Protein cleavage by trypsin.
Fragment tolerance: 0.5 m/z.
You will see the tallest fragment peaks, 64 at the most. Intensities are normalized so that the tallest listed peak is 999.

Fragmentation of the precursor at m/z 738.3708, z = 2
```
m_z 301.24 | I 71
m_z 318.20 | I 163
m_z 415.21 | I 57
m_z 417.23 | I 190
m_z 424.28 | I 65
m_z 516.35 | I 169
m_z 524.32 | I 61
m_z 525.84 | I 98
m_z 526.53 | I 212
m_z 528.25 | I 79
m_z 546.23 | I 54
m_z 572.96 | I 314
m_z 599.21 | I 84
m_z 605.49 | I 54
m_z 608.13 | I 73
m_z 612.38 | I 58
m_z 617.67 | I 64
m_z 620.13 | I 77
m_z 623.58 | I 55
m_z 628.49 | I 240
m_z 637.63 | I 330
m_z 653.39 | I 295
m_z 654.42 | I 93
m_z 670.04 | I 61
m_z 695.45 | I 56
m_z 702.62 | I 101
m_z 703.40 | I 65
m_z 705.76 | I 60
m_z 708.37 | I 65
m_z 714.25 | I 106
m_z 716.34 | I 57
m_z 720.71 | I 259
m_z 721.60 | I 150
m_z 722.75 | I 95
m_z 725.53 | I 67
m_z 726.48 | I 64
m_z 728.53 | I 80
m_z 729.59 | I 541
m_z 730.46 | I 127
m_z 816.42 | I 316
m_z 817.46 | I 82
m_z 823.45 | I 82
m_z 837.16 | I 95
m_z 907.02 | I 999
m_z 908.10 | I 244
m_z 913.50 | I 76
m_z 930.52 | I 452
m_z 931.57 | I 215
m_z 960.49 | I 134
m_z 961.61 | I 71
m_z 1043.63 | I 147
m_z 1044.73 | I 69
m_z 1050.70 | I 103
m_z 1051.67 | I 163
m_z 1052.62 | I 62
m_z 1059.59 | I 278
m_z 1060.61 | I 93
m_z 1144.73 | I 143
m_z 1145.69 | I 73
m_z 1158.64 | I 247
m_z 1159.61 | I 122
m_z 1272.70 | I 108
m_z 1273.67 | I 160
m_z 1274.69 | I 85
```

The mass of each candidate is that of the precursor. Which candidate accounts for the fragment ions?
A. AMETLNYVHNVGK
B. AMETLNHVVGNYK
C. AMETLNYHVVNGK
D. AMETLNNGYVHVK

C
Ion types: b and y; matched: 14 for A, 12 for B, 18 for C and 9 for D.

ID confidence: high
What each peak is:
  301.24 y3-NH3
  318.20 y3
  415.21 b4-H2O
  417.23 y4
  516.35 y5
  528.25 b5-H2O
  546.23 b5
  572.96 y10^2+
  637.63 y11^2+
  653.39 y6
  654.42 y6 M+1
  729.59 parent-H2O^2+
  816.42 y7
  817.46 y7 M+1
  823.45 b7
  913.50 y8-NH3
  930.52 y8
  931.57 y8 M+1
  960.49 b8
  961.61 b8 M+1
  1043.63 y9
  1044.73 y9 M+1
  1059.59 b9
  1060.61 b9 M+1
  1144.73 y10
  1145.69 y10 M+1
  1158.64 b10
  1159.61 b10 M+1
  1272.70 b11
  1273.67 y11
  1274.69 y11 M+1